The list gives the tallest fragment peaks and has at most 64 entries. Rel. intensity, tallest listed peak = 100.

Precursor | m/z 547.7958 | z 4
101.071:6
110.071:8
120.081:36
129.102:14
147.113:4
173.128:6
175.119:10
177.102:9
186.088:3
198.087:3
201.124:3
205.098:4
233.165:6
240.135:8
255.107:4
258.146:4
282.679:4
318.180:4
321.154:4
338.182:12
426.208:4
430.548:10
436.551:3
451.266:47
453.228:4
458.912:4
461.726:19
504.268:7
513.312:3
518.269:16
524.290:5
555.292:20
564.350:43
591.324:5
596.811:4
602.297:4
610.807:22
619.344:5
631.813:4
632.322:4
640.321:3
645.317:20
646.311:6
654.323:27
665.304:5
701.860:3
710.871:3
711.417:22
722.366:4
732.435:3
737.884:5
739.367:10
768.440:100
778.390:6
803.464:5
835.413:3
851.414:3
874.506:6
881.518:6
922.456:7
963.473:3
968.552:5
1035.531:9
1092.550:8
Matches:
1) KEPVHMEALGQSLGFILYR, 0.99
Modifications: none
Calculated mass: 2187.1510 Da
Share of listed intensity explained: 76%
Cleavages seen: 15 of 18
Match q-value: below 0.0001
Precursor neutral mass: 2187.154 Da
Residues whose order the peaks leave open: K1-E2, P3-H5
Explained peaks:
- 175.12: y1
- 338.18: y2
- 451.27: y3
- 564.35: y4
- 282.68: y4²⁺
- 711.42: y5
- 768.44: y6
- 881.52: y7
- 968.55: y8
- 258.15: b2
- 591.32: b5
- 722.37: b6
- 851.41: b7
- 426.21: b7²⁺
- 461.73: b8²⁺
- 1035.53: b9
- 518.27: b9²⁺
- 1092.55: b10
- 610.81: b11²⁺
- 654.32: b12²⁺
- 436.55: b12³⁺
- 710.87: b13²⁺
- 321.15: y2-NH3
- 240.14: b2-H2O
- 602.30: b11-NH3²⁺
- 645.32: b12-H2O²⁺
- 701.86: b13-H2O²⁺
- 173.13: SL-CO internal
- 177.10: GF-CO internal
- 186.09: GQ internal
- 201.12: SL internal
- 205.10: GF internal
- 318.18: LGF internal
- 665.30: PVHMEA internal
- 101.07: imm. Q
- 110.07: imm. H
- 120.08: imm. F

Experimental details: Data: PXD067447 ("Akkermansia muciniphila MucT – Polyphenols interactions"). The sample was obtained from Akkermansia muciniphila ATCC BAA-835. Conditions of this sample: strain: MucT (ATCC BAA-835); material: cells; medium: basal medium; treatment: vehicle control; time: 12 h. Digestion protease: trypsin. Note that the data were acquired on Orbitrap Exploris 480 with HCD fragmentation.